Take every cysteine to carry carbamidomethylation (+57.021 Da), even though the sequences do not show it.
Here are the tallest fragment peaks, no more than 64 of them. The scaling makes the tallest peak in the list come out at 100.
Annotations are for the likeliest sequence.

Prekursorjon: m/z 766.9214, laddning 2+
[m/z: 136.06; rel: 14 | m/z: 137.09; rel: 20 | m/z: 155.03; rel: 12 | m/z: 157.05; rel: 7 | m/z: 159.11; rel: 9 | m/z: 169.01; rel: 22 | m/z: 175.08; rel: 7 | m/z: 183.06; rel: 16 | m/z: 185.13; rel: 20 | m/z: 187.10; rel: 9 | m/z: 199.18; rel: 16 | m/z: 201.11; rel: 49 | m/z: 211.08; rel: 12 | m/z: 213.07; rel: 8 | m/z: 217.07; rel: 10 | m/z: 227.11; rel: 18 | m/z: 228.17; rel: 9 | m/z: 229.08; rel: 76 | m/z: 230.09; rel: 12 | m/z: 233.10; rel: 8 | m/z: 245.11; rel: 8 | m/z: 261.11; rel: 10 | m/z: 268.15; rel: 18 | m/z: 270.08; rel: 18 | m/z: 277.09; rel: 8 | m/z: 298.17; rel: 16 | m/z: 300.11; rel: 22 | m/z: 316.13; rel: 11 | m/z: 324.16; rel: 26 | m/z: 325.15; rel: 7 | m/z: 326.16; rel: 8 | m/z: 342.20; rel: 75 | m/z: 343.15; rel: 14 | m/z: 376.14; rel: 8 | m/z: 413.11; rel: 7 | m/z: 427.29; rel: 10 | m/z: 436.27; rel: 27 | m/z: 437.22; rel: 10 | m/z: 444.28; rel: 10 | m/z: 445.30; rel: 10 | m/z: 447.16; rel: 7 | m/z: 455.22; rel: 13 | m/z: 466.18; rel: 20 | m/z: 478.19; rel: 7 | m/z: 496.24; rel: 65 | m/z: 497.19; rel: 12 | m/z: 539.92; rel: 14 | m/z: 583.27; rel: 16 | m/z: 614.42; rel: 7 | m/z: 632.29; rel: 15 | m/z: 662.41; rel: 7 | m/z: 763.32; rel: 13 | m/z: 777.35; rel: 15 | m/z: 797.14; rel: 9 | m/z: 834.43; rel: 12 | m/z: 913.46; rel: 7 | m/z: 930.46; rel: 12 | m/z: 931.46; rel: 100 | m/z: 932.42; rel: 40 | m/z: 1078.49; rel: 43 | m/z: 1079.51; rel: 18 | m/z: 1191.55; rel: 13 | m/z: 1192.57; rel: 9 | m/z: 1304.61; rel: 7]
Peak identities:
| m/z | ion |
|---|---|
| 155.03 | y1 +K[Label:13C(6)15N(2)] |
| 270.08 | y2 +D |
| 496.24 | y4 +PE |
| 632.29 | y5 +K[Label:13C(6)15N(2)] |
| 763.32 | y6 +M |
| 834.43 | y7 +A |
| 931.46 | y8 +P |
| 466.18 | y8++ |
| 1078.49 | y9 +F |
| 539.92 | y9++ |
| 1191.55 | y10 +L |
| 1304.61 | y11 +L |
| 229.08 | b2 +EV |
| 342.20 | b3 +L |
| 455.22 | b4 +L |
| 137.09 | y1-H2O |
| 478.19 | y4-H2O |
| 614.42 | y5-H2O |
| 913.46 | y8-H2O |
| 211.08 | b2-H2O |
| 324.16 | b3-H2O |
| 201.11 | a2 |
| 427.29 | a4 |
| 497.19 | y4 M+1 |
| 932.42 | y8 M+1 |
| 1079.51 | y9 M+1 |
| 1192.57 | y10 M+1 |
Assignment: EVLLFPAMK[Label:13C(6)15N(2)]PEDK[Label:13C(6)15N(2)] [almost certain, 99%]
Mods: a heavy SILAC label on K9 and a heavy SILAC label on K13
Elemental formula: C58[13C]12H113N11[15N]4O20S
Theoretical neutral mass: 1531.8291 Da
Backbone bonds with an ion: 10 of 12
Protein match: Lysine--tRNA ligase (KARS1, Q15046)
Position in protein: 566-578
Taxon: Homo sapiens
Order not fixed by the main ion series: E1-V2, P10-E11

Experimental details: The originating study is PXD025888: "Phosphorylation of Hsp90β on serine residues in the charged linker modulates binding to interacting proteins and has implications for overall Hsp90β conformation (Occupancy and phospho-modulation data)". The sample analysed here came from Homo sapiens. The instrument used was Orbitrap Fusion. Fragment tolerance: 0.5 m/z.